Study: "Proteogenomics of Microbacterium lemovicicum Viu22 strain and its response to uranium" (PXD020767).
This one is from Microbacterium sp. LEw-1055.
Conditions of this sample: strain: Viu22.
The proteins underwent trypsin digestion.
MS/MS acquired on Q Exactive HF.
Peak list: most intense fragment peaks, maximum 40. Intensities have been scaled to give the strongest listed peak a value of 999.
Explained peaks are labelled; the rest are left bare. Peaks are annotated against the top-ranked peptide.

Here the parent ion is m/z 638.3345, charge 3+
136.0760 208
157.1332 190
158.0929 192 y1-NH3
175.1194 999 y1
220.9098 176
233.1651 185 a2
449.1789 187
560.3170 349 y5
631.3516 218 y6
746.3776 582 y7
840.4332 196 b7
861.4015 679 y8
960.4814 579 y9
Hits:
1) FLLHNNTIVDDAANSLR (0.90)
Mods: none; Elemental formula: C83H133N25O27; Calculated mass: 1911.9803 Da; Mass error: +0.7 ppm; Explained intensity: 84%; Neutral mass: 1911.982 Da